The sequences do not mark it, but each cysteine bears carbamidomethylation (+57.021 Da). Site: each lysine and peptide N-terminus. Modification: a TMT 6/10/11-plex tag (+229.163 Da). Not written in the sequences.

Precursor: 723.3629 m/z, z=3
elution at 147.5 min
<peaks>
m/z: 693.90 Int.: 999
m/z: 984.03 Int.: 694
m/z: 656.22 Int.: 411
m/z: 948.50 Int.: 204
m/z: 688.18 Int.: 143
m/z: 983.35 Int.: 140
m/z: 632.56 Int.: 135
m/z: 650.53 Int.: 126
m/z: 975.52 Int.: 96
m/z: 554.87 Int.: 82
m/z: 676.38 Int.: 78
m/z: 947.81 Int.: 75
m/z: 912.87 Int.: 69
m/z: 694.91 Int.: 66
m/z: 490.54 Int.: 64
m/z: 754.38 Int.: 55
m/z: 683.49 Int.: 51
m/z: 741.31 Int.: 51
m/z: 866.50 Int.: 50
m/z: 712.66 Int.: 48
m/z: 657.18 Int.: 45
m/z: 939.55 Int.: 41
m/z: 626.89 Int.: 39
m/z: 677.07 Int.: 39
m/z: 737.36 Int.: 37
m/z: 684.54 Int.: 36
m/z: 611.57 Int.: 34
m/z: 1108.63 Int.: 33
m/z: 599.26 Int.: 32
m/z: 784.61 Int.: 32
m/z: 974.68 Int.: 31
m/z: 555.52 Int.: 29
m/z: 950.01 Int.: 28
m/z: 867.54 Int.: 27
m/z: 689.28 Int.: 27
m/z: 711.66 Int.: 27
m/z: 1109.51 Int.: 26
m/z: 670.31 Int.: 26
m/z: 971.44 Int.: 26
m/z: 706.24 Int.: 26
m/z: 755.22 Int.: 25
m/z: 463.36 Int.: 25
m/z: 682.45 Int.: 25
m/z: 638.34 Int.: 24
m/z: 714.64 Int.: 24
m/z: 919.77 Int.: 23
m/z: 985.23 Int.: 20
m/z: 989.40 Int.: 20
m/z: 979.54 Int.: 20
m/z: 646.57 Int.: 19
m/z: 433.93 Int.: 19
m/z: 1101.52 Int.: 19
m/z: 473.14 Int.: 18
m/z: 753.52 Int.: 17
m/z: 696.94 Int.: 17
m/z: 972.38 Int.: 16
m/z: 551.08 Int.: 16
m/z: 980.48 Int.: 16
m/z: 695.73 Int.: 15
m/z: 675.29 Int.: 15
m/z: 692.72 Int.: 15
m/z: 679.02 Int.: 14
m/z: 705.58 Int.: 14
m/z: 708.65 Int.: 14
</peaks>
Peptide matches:
  GFGFVELENEESQQAAIA: 0.90
Modified residues: only the fixed ones; Elemental formula: C93[13C]4H147N22[15N]O33; Precursor error: +1.5 ppm; Share of listed intensity explained: 13%; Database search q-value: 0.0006; Termini: one end was not made by the enzyme; Order not shown by the fragments: G1-F4, L7-E8, N9-E11, S12-A16, I17-A18
Peak annotations: 688.18 (y7) | 638.34 (b4) | 737.36 (b5 +V) | 866.50 (b6 +E) | 1108.63 (b8 +LE) | 554.87 (b8++) | 983.35 (b16++) | 670.31 (y7-H2O) | 689.28 (y7 isotope) | 867.54 (b6 isotope) | 1109.51 (b8 isotope)

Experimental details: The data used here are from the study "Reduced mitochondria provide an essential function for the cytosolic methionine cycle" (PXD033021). The sample derives from Paratrimastix pyriformis. Experimental condition: material: cells; tmt channels: differential centrifugation subcellular fractions (LOPIT). Protein cleavage by trypsin. Which instrument and fragmentation? Orbitrap Fusion and CID. Fragments were measured at unit resolution, so match them within 0.5 m/z.